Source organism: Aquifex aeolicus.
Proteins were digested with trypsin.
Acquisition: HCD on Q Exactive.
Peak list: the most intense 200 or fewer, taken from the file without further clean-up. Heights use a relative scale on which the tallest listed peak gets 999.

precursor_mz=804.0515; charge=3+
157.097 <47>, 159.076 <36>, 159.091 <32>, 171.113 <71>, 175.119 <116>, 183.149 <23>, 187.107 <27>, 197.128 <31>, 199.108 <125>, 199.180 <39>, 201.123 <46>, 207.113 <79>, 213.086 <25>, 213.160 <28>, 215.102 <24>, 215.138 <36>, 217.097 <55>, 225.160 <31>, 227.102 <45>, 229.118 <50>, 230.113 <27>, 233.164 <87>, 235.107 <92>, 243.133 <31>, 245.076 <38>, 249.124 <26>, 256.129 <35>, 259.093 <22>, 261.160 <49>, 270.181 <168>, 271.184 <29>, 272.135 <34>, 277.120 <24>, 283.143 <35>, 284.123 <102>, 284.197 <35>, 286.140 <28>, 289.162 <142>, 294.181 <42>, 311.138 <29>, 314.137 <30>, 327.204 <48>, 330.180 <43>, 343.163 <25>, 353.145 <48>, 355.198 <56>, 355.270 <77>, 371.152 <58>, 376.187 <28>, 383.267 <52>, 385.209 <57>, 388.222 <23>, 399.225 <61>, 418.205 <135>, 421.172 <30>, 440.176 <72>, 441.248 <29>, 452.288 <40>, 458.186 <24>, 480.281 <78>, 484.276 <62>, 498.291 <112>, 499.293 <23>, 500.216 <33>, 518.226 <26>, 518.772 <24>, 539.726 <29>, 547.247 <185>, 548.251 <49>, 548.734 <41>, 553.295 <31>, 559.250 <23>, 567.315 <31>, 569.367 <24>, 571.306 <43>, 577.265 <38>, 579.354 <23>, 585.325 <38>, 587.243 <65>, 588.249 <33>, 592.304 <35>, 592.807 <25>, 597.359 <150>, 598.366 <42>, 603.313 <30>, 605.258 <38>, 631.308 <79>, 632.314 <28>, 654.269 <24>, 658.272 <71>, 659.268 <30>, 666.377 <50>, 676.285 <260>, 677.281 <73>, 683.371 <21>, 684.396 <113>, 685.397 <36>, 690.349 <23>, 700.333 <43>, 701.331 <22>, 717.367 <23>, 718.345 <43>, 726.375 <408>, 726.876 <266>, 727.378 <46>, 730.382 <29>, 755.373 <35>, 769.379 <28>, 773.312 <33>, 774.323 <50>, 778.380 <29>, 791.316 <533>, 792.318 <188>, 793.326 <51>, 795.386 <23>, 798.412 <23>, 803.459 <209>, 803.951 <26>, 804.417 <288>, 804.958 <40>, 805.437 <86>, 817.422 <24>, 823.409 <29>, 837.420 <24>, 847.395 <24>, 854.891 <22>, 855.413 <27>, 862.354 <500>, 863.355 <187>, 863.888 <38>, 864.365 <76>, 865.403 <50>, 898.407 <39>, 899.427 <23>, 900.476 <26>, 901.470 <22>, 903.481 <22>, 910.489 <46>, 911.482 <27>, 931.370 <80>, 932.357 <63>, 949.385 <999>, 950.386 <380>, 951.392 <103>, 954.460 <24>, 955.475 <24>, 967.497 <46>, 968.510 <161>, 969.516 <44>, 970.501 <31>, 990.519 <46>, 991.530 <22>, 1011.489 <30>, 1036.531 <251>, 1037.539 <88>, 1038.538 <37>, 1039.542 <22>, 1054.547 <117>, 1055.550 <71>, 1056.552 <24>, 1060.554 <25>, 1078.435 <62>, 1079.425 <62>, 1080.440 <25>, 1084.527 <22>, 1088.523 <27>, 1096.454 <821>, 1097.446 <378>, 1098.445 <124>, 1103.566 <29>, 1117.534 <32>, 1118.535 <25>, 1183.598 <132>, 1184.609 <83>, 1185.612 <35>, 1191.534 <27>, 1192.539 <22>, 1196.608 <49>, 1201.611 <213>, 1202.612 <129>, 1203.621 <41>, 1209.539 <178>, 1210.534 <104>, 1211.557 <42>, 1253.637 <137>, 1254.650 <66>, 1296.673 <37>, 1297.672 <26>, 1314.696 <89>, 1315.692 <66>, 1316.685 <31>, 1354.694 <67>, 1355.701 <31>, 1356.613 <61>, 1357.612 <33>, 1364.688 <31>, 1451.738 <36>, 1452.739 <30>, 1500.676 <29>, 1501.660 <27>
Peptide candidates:
* VGLIDVSPEGSFLFSADEEENR	99%
PTMs: none | Elemental formula: C105H160N26O39 | Precursor error: -0.4 ppm | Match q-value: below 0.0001 | Species: Aquifex aeolicus | Measured neutral mass: 2409.133 Da | Order taken from the database: V1-G2, P8-E9, G10-S11
Assigned peaks:
157.10: b2
159.08: int. SA
171.11: int. GL
175.12: y1
187.11: int. VS
199.11: int. PE-28
201.12: int. ID-28
207.11: int. SF-28
215.10: int. DV
217.10: int. SF-18
227.10: int. PE
229.12: int. ID
233.16: int. FL-28
235.11: int. SF
245.08: int. DE
259.09: int. EE
261.16: int. FL
270.18: b3
271.18: b3 isotope
272.14: y2-17
284.12: int. PEG
284.20: int. GLI
289.16: y2
314.14: int. SPE
355.27: a4
383.27: b4
399.23: int. GLID
418.21: y3
421.17: int. EGSF
480.28: b5-18
498.29: b5
499.29: b5 isotope
518.23: int. PEGSF
539.73: y9-18^2+
547.25: y4
548.25: y4 isotope
548.73: y9^2+
569.37: a6
579.35: b6-18
597.36: b6
598.37: b6 isotope
631.31: int. PEGSFL
632.31: int. PEGSFL isotope
658.27: y5-18
659.27: y5-17
666.38: b7-18
676.29: y5
684.40: b7
685.40: b7 isotope
773.31: y6-18
791.32: y6
792.32: y6 isotope
793.33: y6 2nd isotope
862.35: y7
863.36: y7 isotope
863.89: y15^2+
864.37: y7 2nd isotope
910.49: b9
931.37: y8-18
932.36: y8-17
949.39: y8
950.39: y8 isotope
951.39: y8 2nd isotope
1036.53: b11-18
1037.54: b11-18 isotope
1038.54: b11-18 2nd isotope
1039.54: b11-18 3rd isotope
1054.55: b11
1055.55: b11 isotope
1056.55: b11 2nd isotope
1078.44: y9-18
1079.43: y9-17
1096.45: y9
1183.60: b12-18
1184.61: b12-18 isotope
1185.61: b12-18 2nd isotope
1191.53: y10-18
1192.54: y10-18 isotope
1201.61: b12
1202.61: b12 isotope
1203.62: b12 2nd isotope
1209.54: y10
1210.53: y10 isotope
1296.67: b13-18
1297.67: b13-18 isotope
1314.70: b13
1315.69: b13 isotope
1316.69: b13 2nd isotope
1356.61: y11
1357.61: y11 isotope